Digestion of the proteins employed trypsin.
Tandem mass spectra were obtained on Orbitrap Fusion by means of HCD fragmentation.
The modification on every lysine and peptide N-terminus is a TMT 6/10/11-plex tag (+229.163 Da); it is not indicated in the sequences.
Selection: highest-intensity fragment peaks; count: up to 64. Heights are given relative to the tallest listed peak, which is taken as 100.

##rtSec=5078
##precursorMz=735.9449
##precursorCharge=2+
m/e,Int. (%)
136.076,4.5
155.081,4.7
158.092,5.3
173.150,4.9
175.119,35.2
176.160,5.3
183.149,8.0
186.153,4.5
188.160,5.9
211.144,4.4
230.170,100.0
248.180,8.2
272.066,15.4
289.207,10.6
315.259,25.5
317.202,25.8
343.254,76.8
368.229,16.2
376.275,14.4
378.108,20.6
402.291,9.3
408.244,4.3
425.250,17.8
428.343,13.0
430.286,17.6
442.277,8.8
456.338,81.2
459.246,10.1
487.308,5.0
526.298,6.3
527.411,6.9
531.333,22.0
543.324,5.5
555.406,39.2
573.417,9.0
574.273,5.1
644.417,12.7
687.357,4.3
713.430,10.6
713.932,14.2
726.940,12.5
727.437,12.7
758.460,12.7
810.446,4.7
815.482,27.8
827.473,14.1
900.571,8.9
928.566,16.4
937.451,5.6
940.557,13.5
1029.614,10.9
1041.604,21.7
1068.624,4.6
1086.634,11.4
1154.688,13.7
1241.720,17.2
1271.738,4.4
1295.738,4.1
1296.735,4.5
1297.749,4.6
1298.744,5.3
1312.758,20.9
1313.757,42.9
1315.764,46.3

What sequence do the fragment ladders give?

The 2+ precursor at m/z 735.9449 corresponds to a neutral mass of 1469.875 Da.

y ions: C-terminus first, starting mass water plus a proton (19.018):
y1 175.119: +156.101 = R
y(n) 442.277: +267.158 = unidentified residues
y(n) 543.324: +101.047 = T
y(n) 713.430: +170.106 = perhaps A + V, or G + L/I (order unknown)
y(n) 827.473: +114.043 = N
y(n) 940.557: +113.084 = L/I
y(n) 1041.604: +101.047 = T
y(n) 1154.688: +113.084 = L/I
What is left from the last y ion to MH+: 316.19 = S with the terminal +229.16

b ladder from the N-terminus, baseline proton = 1.007:
b1 317.202: +316.195 = S with the terminal +229.16
b2 430.286: +113.084 = L/I
b3 531.333: +101.047 = T
b4 644.417: +113.084 = L/I
b5 758.460: +114.043 = N
b6 815.482: +57.022 = G
b7 928.566: +113.084 = L/I
b8 1029.614: +101.048 = T
b9 1086.634: +57.020 = G
Subtracting water and the last b ion from MH+: 366.24 = unidentified residues

Given the precursor mass, the b ion at 1086.634 and the y ion at 175.119 break bonds that are 210.14 apart: perhaps L/I + P (order unknown)

That gives SLTLNGLTG(210.14 Da)R; these steps do not settle the rest. Each L may be isoleucine.

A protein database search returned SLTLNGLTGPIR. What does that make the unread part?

The gap of 210.14 is PI, calculated 210.137.
The peptide's calculated mass is 1469.877 Da.

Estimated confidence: 99%
Assigned peaks: 175.119: y1, 442.277: y4, 543.324: y5, 713.430: y7, 827.473: y8, 940.557: y9, 1041.604: y10, 1154.688: y11, 317.202: b1, 430.286: b2, 531.333: b3, 644.417: b4, 758.460: b5, 815.482: b6, 928.566: b7, 1029.614: b8, 1086.634: b9, 158.092: y1-NH3, 368.229: y3-NH3, 425.250: y4-NH3, 526.298: y5-NH3, 810.446: y8-NH3, 1068.624: b9-H2O, 289.207: a1, 402.291: a2, 900.571: a7, 726.940: parent-H2O 2+, 727.437: parent-NH3 2+, 230.170: whole tag